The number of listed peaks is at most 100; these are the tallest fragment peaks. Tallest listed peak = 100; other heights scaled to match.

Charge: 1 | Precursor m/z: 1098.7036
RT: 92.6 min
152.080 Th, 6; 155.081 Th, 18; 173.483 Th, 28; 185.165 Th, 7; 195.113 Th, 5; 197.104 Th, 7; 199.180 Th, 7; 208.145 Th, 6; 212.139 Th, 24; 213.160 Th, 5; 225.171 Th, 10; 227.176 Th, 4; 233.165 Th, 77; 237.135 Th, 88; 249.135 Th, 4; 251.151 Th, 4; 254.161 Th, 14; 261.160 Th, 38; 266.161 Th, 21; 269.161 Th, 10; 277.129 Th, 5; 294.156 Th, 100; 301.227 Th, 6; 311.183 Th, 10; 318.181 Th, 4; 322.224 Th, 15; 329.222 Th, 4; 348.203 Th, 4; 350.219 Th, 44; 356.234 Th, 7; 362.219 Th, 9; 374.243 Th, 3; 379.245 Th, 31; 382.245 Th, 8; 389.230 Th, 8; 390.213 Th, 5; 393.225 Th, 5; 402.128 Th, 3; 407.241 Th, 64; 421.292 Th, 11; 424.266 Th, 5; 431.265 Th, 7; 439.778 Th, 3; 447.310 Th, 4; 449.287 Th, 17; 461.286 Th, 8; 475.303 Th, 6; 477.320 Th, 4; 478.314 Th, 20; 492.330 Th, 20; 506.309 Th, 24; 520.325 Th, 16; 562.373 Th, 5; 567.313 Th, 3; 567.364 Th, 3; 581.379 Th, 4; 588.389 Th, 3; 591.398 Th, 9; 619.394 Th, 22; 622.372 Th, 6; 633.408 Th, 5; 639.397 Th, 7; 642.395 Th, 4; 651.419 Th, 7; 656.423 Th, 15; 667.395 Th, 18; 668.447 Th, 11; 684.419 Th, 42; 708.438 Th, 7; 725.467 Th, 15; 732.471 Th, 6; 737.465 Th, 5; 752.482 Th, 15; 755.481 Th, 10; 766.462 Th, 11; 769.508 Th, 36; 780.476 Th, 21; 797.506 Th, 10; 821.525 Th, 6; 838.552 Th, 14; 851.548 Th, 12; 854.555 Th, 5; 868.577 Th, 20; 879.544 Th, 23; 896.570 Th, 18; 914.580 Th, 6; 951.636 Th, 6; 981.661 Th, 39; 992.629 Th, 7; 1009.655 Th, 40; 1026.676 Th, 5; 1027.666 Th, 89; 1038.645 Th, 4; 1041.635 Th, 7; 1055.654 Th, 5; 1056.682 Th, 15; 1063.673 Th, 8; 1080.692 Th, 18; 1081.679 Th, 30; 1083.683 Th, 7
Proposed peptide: FLLGPRLVLA - confident, 99%
PTMs: none | Elemental formula: C54H91N13O11 | Monoisotopic mass: 1097.6961 Da | Mass error: +0.2 ppm | Intensity explained: 35% | Cleavages seen: 8 of 9 | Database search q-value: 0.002 | Source protein: Transmembrane emp24 domain-containing protein 10 (TMED10, P49755) | Observed mass: 1097.696 Da | Order taken from the database: P5-R6
Ions assigned: a2 = 233.165, b6 = 684.419, b9 = 1009.655, a9 = 981.661, b2 = 261.160, a7 = 769.508, p-NH3 = 1081.679, b8-NH3 = 879.544, b7-NH3 = 780.476, a8 = 868.577, p-H2O = 1080.692, b6-NH3 = 667.395, b8 = 896.570, a6 = 656.423, y7 = 725.467, y8 = 838.552, y6 = 668.447, internal GPR = 311.183, b7 = 797.506, b9-NH3 = 992.629, y6-NH3 = 651.419, y7-NH3 = 708.438, b4 = 431.265, y9 = 951.636, y8-NH3 = 821.525, internal LGPR = 424.266, b3 = 374.243

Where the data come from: Organism of origin: Homo sapiens. The sample: run type: fraction series; strain: SK-N-MC expressing HLA-A*02:01; material: cells; health: Ewing sarcoma; treatment: untreated; extract: HLA class I peptides (bb7.2 immunoprecipitation); fraction: 1. Digestion protocol: none (no protease). The instrument in this experiment was Orbitrap Fusion.